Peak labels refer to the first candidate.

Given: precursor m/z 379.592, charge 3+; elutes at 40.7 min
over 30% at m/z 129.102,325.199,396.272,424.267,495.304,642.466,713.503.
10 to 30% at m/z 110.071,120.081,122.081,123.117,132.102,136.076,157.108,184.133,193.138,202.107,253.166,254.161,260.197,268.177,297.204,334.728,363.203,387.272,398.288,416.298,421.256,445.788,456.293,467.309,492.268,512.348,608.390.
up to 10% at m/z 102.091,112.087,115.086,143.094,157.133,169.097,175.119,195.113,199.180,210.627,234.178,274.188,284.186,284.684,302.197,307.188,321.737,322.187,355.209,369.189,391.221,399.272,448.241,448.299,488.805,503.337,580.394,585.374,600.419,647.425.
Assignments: 112.09 imm R-NH3 | 132.10 y_1 | 169.10 int. PA | 254.16 b_2 | 260.20 y_2 | 297.20 a_3 | 307.19 b_3-H2O | 321.74 y_5++ | 325.20 b_3 | 396.27 a_4 | 398.29 y_3-H2O | 399.27 y_3-NH3 | 416.30 y_3 | 424.27 b_4 | 467.31 a_5 | 495.30 b_5 | 503.34 b_9++ | 580.39 a_6 | 608.39 b_6 | 642.47 y_5 | 713.50 y_6
Peptide candidates:
- RPAVALIRKL - 99%
Mods: none; Molecular formula: C52H97N17O11; Monoisotopic mass: 1135.7553 Da; Intensity explained: 52%; Bonds covered: 8 of 9; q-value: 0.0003; Protein: E3 ubiquitin-protein ligase HECTD1 (HECTD1, Q9ULT8); Protein's organism: Homo sapiens; Precursor neutral mass: 1135.754 Da; Stretches of unproven order: R1-P2
Another precursor seems to contribute: TPRHIIVRF [z=3] - 322.19 y_2 | 355.21 b_3 | 421.26 y_3 | 492.27 b_4 | 647.43 y_5

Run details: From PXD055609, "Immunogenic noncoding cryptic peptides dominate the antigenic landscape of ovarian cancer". Material from Homo sapiens was analysed. Sample conditions: clinical group: metastatic ovarian cancer; extract: HLA class I immunopeptidome. Sample preparation did not include digestion with a protease. Spectra were recorded on Orbitrap Eclipse using HCD fragmentation.